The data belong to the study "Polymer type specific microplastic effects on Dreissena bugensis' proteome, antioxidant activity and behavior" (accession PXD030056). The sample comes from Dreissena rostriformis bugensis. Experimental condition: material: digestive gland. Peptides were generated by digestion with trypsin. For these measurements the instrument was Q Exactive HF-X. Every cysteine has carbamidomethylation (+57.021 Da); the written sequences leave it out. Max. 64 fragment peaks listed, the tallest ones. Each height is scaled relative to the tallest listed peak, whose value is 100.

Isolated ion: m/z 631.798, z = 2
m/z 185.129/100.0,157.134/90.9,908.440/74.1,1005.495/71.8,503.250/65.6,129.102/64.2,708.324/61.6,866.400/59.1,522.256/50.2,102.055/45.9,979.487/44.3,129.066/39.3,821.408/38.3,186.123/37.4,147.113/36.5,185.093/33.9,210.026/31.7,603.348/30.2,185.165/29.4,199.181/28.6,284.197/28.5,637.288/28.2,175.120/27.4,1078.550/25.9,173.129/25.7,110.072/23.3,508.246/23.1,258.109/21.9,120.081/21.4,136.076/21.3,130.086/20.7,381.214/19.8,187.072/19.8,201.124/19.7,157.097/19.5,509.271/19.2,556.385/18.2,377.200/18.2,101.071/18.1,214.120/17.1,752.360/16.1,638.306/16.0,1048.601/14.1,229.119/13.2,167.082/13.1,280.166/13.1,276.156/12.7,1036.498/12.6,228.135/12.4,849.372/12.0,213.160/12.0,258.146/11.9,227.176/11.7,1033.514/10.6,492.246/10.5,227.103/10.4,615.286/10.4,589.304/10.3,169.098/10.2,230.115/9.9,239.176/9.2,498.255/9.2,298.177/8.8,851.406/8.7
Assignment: AGEPSLAEMTEK [firm]
Mods: none
Elemental formula: C52H87N13O21S
Explained intensity: 40%
Bond coverage: 10 of 11
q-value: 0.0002
Protein match: Alkaline phosphatase (DPMN_056982, A0A9D4CUG7)
Position in protein: 312-323
Neutral mass: 1261.581 Da
Fragment annotation: y1 147.11 | y2 276.16 | y3 377.20 | y4 508.25 | y5 637.29 | y6 708.32 | y7 821.41 | y8 908.44 | y9 1005.50 | y9++ 503.25 | b2 129.07 | b3 258.11 | y1-H2O 129.10 | y1-NH3 130.09 | y2-H2O 258.15 | a2 101.07 | a3 230.12 | int(PSL-H2O) 280.17 | int(PSL) 298.18 | int(PSLAE) 498.26 | imm E 102.06